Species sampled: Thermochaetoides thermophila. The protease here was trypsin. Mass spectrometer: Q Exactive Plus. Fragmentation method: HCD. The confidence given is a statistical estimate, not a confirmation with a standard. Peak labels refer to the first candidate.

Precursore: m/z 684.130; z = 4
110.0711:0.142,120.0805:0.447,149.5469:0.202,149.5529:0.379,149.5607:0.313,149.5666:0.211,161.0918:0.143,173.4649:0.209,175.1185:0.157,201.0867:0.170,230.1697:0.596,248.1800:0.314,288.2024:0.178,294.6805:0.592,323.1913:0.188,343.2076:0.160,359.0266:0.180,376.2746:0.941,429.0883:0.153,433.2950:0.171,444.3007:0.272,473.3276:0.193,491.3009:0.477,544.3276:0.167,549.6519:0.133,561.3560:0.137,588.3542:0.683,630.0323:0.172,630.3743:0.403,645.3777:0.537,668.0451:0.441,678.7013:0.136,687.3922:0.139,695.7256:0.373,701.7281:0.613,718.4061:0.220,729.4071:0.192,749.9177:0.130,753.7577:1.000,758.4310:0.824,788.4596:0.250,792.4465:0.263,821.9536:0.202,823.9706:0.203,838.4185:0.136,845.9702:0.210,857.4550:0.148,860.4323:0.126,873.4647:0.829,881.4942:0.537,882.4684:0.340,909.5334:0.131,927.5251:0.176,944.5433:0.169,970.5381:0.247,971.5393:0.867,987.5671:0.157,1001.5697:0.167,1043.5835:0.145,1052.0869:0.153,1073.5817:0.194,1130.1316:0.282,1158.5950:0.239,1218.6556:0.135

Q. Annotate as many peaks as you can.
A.
376.27 → y1
491.30 → y2
588.35 → y3
294.68 → y3^2+
645.38 → y4
323.19 → y4^2+
792.45 → y5
1218.66 → y9
788.46 → y10^2+
845.97 → y11^2+
881.49 → y12^2+
444.30 → b2
630.37 → b3
873.46 → b5
1158.60 → b8
758.43 → b9^2+
971.54 → b13^2+
1073.58 → b15^2+
749.92 → b9-17^2+
544.33 → internal ADK[TMT6plex]
120.08 → F immonium
230.17 → tag ion

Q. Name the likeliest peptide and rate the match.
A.
1. [TMT6plex]-TLWENVADK[TMT6plex]PSLEFGPDK[TMT6plex] (firm)